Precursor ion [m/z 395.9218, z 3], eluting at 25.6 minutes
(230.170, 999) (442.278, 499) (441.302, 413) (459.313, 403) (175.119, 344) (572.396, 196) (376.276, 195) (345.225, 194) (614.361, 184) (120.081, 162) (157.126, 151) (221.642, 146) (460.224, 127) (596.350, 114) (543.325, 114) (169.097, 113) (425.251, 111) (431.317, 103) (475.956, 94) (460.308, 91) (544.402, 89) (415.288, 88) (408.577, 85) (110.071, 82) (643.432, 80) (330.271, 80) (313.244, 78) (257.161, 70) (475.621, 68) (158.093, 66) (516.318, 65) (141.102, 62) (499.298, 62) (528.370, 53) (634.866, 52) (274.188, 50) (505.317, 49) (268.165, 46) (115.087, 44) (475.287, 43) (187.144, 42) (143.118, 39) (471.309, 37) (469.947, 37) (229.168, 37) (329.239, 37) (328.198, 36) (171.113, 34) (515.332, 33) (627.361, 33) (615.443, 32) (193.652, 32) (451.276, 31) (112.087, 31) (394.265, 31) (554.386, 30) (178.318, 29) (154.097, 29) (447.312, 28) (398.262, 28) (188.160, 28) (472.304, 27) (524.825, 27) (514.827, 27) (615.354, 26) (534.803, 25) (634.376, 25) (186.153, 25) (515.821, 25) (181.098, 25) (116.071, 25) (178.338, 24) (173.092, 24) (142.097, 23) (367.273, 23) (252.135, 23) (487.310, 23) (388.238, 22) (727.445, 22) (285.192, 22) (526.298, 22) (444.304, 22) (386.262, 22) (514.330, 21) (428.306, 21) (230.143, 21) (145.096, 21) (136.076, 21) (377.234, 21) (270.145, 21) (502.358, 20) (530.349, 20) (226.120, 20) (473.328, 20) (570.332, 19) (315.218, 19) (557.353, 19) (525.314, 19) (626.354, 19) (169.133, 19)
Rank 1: K[+229.1629]TLATPAVR
ID confidence: 0.98
Modified residues: a TMT 6/10/11-plex tag on K1 | Precursor error: -0.7 ppm | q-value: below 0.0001 | Protein match: Lipoamide acyltransferase component of branched-chain alpha-keto acid dehydrogenase complex, mitochondrial (DBT, P11182) | Protein's organism: Homo sapiens | Order not fixed by the main ion series: K1-T2
Peak identities: [(175.12, "y1"), (274.19, "y2"), (345.23, "y3"), (442.28, "y4"), (221.64, "y4^2"), (543.33, "y5"), (614.36, "y6"), (727.45, "y7"), (459.31, "b2"), (572.40, "b3"), (643.43, "b4"), (158.09, "y1-NH3"), (257.16, "y2-NH3"), (328.20, "y3-NH3"), (425.25, "y4-NH3"), (525.31, "y5-H2O"), (526.30, "y5-NH3"), (596.35, "y6-H2O"), (441.30, "b2-H2O"), (554.39, "b3-H2O"), (330.27, "a1"), (431.32, "a2"), (544.40, "a3"), (615.44, "a4"), (141.10, "internal PA-CO"), (143.12, "internal AV-CO"), (145.10, "internal AT-CO"), (169.10, "internal PA"), (171.11, "internal AV"), (173.09, "internal AT"), (252.14, "internal ATP-H2O"), (268.17, "internal PAV"), (270.15, "internal ATP"), (112.09, "immonium R-NH3"), (230.17, "cleaved tag")]

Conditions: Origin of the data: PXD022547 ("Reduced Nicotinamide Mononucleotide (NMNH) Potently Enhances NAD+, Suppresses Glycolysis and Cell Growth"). Species of origin: Homo sapiens. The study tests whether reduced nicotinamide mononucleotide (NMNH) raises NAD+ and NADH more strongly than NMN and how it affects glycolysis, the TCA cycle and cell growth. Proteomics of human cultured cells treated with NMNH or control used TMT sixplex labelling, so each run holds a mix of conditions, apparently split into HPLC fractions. Conditions of this sample: material: cultured cells. The peptides come from proteins digested with trypsin. These are HCD spectra acquired on Orbitrap Fusion Lumos.